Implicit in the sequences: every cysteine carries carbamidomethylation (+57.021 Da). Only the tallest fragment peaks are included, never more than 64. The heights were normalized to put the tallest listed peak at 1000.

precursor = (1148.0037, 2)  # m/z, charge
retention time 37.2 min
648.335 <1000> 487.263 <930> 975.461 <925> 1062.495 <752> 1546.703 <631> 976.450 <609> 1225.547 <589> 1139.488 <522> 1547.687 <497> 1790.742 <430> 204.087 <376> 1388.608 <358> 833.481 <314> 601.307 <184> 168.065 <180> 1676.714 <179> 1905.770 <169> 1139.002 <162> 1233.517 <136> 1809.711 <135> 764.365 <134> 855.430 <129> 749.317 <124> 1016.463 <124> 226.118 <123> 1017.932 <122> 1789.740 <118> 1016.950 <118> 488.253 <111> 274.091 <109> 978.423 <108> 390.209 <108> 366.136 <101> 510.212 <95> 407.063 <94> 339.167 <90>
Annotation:
* 226.118 = internal PQ
* 390.209 = b3
* 487.263 = y4
* 601.307 = y5
* 749.317 = b6
* 764.365 = y6
* 975.461 = y8
* 1062.495 = y9
* 1139.002 = precursor-H2O++
* 1139.488 = precursor-NH3++
* 1225.547 = y10
* 1233.517 = b10
* 1388.608 = y11
* 1546.703 = y13
* 1676.714 = b14-H2O
* 1790.742 = y15
* 1905.770 = b16
Suggested sequence: FNKN[Deamidated]N[Deamidated]EGTYYSPNYNPQSR - 50% / FN[Deamidated]KNN[Deamidated]EGTYYSPNYNPQSR - 25% / FN[Deamidated]KN[Deamidated]NEGTYYSPNYNPQSR - 15%
The doubt is over which residue is modified.
From protein: Ceruloplasmin (CP, P00450) | Position in protein: 482-500 | Observed mass: 2293.993 Da

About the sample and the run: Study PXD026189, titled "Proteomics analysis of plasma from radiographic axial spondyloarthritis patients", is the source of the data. The sample was sourced from Homo sapiens. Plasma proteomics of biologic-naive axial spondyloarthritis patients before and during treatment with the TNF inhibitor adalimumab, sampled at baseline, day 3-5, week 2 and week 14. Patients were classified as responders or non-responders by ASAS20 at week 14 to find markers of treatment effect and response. Recorded for this sample: material: depleted plasma; time: baseline; treatment: none (pre-treatment); clinical group: axial spondyloarthritis, responder. Proteolysis was carried out with trypsin. The data come from Q Exactive HF.